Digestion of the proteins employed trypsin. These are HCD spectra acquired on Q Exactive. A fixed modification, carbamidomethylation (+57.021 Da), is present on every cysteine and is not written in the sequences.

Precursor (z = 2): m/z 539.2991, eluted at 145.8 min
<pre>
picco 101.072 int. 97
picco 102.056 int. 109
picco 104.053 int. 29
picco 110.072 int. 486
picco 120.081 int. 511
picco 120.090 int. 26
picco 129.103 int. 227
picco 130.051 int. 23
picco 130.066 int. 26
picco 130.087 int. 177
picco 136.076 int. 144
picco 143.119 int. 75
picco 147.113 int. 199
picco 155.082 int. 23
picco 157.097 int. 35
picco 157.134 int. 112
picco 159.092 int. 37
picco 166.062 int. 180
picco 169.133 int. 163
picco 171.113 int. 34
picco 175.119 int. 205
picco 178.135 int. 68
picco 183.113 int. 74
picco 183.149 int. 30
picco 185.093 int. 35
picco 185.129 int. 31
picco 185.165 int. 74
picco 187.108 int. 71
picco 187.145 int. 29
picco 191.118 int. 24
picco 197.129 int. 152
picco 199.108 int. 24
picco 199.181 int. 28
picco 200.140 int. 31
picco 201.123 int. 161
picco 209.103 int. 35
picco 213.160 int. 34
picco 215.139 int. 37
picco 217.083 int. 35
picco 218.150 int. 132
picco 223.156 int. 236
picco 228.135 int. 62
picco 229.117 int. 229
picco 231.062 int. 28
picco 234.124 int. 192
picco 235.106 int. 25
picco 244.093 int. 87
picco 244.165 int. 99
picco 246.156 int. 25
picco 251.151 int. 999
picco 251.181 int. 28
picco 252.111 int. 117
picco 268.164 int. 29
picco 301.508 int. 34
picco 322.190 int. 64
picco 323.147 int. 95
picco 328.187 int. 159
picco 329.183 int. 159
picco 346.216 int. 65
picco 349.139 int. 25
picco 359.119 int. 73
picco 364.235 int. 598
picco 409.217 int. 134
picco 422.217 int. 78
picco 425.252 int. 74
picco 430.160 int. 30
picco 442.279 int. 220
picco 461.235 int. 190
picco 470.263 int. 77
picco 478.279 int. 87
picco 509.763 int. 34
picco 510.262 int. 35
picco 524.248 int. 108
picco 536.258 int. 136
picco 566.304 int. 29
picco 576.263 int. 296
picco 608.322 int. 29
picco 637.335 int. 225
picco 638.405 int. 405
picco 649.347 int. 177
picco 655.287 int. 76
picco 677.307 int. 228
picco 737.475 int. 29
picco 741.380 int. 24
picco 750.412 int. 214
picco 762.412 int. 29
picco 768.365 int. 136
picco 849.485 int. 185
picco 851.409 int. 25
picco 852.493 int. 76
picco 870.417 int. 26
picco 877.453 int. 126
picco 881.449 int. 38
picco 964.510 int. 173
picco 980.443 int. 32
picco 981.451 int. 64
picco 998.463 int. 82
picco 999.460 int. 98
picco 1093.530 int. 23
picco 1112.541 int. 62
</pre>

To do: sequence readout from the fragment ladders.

The precursor at m/z 539.2991, charge 2+, has a neutral mass of 1076.584 Da.

The y ions, taken from the C-terminus, build up from water plus a proton (19.018):
y1 175.119: +156.101 = R
y2 322.190: +147.071 = F
y3 409.217: +87.027 = S
y4 524.248: +115.031 = D
y5 637.335: +113.087 = L/I
y6 750.412: +113.077 = L/I
y7 849.485: +99.073 = V
y8 964.510: +115.025 = D
Delta mass, final y ion to intact peptide (MH+): 113.08 = L/I

For the b series, read from the N-terminus and start from a proton (1.007):
b2 229.117: +228.110 = maybe D + L/I, or E + V, or M + P; order not shown
b3 328.187: +99.070 = V

We match the spectrum to IDVLLDSFR, calculated mass 1076.587 Da. Telling L from I takes more than these masses.

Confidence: very strong, 99%
Fragment annotation:
  175.12 y1
  322.19 y2
  409.22 y3
  524.25 y4
  637.34 y5
  750.41 y6
  849.49 y7
  425.25 y7 2+
  964.51 y8
  229.12 b2
  328.19 b3
  201.12 a2
  120.08 immonium F